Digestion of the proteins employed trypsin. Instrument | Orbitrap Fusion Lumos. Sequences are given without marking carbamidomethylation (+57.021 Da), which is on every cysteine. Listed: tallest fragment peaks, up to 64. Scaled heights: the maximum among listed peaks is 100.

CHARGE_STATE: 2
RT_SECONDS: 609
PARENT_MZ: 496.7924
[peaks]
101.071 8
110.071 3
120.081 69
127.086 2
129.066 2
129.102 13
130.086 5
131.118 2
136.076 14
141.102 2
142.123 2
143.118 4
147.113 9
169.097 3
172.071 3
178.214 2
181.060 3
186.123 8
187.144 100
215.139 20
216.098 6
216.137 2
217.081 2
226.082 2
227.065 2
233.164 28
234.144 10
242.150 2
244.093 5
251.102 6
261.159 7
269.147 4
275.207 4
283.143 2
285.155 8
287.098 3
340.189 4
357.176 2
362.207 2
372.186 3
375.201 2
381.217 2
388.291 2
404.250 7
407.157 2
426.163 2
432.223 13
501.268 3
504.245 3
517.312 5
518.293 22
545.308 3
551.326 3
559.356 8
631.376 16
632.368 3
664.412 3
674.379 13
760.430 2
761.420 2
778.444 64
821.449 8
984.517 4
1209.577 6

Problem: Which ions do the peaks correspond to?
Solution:
* 187.144 = a2
* 120.081 = immonium F
* 778.444 = y7
* 233.164 = int LF-CO
* 518.293 = y5
* 215.139 = b2
* 631.376 = y6
* 129.102 = y1-H2O
* 432.223 = int FING
* 234.144 = y2
* 147.113 = y1
* 285.155 = int ING
* 261.159 = int LF
* 404.250 = y4
* 130.086 = y1-NH3
* 372.186 = int NGIS
* 501.268 = y5-NH3
* 172.071 = int NG
* 761.420 = y7-NH3
* 362.207 = b3
* 381.217 = y7-NH3^2+
* 760.430 = y7-H2O
* 375.201 = int FIN

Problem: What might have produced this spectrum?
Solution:
* TLFINGISK, probability 99%

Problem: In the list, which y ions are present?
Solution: y1, y2, y4, y5, y6 and y7.

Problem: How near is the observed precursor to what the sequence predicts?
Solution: Against the calculated m/z of 496.7924, the error is 0.0 ppm.

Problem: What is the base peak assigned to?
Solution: The peak at m/z 187.144 comes from a2, that is, the first 2 residues (TL), charge 1+, minus CO.

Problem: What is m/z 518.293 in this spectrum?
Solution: It is y5 at m/z 518.293: the last 5 residues (NGISK), charge 1+.